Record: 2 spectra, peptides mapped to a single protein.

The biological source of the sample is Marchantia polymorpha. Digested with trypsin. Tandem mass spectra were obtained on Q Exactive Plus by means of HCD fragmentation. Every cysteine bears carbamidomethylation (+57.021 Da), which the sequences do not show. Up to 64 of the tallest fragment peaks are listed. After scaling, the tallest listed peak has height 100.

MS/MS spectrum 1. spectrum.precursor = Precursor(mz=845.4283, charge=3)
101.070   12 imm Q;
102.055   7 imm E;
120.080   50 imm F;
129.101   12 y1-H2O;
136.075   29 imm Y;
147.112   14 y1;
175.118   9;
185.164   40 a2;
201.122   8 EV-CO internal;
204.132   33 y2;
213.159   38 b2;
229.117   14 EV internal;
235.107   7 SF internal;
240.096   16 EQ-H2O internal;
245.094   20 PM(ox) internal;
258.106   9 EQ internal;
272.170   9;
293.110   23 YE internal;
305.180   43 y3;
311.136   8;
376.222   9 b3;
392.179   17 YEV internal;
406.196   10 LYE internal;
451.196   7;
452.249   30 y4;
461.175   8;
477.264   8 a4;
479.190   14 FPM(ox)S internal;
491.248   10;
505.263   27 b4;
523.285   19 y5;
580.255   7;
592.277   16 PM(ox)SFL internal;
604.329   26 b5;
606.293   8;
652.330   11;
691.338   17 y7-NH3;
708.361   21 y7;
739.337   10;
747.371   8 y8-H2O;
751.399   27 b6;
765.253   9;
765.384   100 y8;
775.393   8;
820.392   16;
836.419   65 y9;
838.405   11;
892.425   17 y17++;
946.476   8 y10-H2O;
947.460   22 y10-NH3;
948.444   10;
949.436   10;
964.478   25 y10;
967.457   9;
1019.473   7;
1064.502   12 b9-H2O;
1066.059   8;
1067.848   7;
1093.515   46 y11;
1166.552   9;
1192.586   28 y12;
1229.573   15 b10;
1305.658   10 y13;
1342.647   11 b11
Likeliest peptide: VLYEVFPM(ox)SFLVEQAGGQAFTGK - almost certain

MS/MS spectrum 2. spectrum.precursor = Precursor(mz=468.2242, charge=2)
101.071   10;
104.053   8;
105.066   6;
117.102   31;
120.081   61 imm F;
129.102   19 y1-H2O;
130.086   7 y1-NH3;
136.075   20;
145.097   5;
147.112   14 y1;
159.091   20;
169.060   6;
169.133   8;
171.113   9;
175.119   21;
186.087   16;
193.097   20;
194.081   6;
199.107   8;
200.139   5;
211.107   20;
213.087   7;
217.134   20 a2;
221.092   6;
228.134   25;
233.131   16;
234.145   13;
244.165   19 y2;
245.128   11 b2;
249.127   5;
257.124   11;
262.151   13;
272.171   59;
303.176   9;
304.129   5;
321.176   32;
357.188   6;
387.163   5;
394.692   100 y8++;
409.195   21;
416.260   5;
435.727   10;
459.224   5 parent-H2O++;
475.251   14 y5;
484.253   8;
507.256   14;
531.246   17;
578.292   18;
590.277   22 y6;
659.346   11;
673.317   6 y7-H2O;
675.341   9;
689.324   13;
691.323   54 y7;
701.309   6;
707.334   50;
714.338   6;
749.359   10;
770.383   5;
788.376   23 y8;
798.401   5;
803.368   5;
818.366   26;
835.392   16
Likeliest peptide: FPTDGSSPK - highly likely

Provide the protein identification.
Fructose-1,6-bisphosphatase, cytosolic (AXG93_4491s1030, A0A176WS00).

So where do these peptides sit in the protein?
FPTDGSSPK (235-243), VLYEVFPMSFLVEQAGGQAFTGK (280-302).

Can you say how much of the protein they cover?
Out of 338 residues, 32; that is 9%.